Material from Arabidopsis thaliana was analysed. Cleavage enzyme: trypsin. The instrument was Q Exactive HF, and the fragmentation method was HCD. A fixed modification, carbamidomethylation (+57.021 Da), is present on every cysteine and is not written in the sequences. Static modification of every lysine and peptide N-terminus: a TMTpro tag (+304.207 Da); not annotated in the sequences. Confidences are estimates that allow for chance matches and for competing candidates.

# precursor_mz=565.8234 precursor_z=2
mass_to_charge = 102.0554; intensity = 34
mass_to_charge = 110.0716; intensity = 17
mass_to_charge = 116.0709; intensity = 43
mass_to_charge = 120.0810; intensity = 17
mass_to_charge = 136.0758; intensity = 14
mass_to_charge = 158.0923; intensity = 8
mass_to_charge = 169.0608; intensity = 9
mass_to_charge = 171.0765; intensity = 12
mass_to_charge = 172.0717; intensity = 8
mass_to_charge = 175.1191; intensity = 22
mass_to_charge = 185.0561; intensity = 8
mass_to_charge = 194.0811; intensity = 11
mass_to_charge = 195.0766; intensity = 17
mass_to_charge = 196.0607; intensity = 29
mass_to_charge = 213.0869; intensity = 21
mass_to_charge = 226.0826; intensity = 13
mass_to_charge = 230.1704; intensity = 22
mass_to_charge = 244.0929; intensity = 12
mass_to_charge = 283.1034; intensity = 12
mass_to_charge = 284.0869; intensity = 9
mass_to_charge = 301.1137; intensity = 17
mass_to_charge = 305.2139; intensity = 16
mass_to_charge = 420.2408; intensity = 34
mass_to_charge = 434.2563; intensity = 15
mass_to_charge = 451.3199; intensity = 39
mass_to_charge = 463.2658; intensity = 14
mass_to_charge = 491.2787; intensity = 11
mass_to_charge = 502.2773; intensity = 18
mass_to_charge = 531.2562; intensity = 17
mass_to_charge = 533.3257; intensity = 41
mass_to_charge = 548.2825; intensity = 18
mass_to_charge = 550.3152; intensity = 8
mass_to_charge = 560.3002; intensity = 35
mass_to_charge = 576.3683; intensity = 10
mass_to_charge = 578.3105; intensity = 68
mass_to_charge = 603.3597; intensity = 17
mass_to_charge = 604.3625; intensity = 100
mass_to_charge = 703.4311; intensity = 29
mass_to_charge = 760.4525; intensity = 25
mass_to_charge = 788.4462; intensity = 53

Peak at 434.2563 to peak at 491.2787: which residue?
The gap comes to 57.0224. The residue that fits is glycine (G), residue mass 57.0215.

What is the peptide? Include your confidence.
{"EGSPLLNP": "98%"}

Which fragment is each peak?
y_1 +P 116.0709, b_1 +E 434.2563, b_2 +G 491.2787, b_3 +S 578.3105, b_5 +PL 788.4462, y_2-NH3 213.0869, b_3-H2O 560.3002, a_3 550.3152, a_5 760.4525, immonium E 102.0554, cleaved tag 305.2139

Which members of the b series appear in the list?
b1, b2, b3 and b5.

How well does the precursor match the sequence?
The m/z calculates to 565.8225, so the error is +1.7 ppm.

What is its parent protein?
Probable plastid-lipid-associated protein 2, chloroplastic (PAP2, O49629), residues 303 to 310; number of other genes with the same peptide: 2.